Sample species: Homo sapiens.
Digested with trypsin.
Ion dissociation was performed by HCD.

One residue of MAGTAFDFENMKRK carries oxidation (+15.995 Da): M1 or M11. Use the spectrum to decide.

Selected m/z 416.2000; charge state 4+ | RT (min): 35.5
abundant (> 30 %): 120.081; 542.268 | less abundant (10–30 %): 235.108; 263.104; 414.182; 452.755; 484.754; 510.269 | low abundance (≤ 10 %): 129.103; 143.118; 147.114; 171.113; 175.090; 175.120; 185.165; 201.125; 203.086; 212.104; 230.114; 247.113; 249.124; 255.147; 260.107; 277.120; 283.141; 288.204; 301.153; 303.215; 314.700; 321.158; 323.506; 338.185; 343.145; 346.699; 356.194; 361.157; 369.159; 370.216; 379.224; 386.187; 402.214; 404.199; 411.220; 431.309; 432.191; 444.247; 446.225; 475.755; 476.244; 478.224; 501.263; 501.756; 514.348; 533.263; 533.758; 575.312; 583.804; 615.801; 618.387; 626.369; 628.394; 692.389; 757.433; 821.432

M11 is the site: MAGTAFDFENM(+15.99)KRK. Fits M11, not M1: y6^2+ at 411.220, y7^2+ at 484.754 and y8^2+ at 542.268.

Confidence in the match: 0.99
Assignments: 120.081 F immonium, 129.103 y1-18, 147.114 y1, 175.090 a2, 203.086 b2, 212.104 int AGT-18, 230.114 int AGT, 235.108 int FD-28, 249.124 int FE-28, 260.107 b3, 263.104 int FD, 277.120 int FE, 301.153 int AGTA, 303.215 y2, 314.700 y5-64^2+, 323.506 y7^3+, 338.185 y5-17^2+, 343.145 b4-18, 346.699 y5^2+, 361.157 b4, 402.214 y6-18^2+, 404.199 a5, 411.220 y6^2+, 414.182 b5-18, 431.309 y3, 432.191 b5, 452.755 y7-64^2+, 476.244 y7-17^2+, 484.754 y7^2+, 510.269 y8-64^2+, 514.348 y4-64, 533.263 y8-18^2+, 533.758 y8-17^2+, 542.268 y8^2+, 583.804 y9-64^2+, 615.801 y9^2+, 628.394 y5-64, 692.389 y5, 757.433 y6-64, 821.432 y6